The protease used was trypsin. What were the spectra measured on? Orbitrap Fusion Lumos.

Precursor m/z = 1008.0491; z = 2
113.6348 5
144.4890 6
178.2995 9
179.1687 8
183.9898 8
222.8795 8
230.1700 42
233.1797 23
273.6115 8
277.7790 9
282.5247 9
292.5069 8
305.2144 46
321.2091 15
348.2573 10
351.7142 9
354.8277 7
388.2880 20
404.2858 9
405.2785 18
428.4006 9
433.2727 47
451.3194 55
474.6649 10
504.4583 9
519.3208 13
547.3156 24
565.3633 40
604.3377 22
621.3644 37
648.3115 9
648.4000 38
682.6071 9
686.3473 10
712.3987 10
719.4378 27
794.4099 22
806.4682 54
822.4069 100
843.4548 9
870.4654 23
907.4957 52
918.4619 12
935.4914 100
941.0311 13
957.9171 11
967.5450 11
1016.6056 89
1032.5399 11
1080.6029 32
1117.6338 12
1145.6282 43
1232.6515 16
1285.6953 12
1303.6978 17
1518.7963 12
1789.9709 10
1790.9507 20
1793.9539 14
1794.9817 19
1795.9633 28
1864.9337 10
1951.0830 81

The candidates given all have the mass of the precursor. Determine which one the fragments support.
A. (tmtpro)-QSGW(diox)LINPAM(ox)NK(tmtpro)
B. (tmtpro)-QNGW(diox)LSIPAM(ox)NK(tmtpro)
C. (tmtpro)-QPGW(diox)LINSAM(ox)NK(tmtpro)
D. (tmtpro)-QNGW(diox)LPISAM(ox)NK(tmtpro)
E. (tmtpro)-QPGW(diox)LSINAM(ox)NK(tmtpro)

Option D. Matches among the b and y ions: 6 for A, 11 for B, 8 for C, 14 for D and 6 for E.

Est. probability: 90%
Labelled peaks:
mz,ion
305.2144,intact tag
405.2785,a(1)
433.2727,b(1)
451.3194,y(1)
519.3208,a(2)
547.3156,b(2)
565.3633,y(2)
604.3377,b(3)
648.4000,y(3)-CH4SO
712.3987,y(3)
719.4378,y(4)-CH4SO
794.4099,a(4)
806.4682,y(5)-CH4SO
822.4069,b(4)
870.4654,y(5)
907.4957,a(5)
918.4619,b(5)-NH3
935.4914,b(5)
1016.6056,y(7)-CH4SO
1032.5399,b(6)
1080.6029,y(7)
1117.6338,a(7)
1145.6282,b(7)
1232.6515,b(8)
1285.6953,b(9)-H2O
1303.6978,b(9)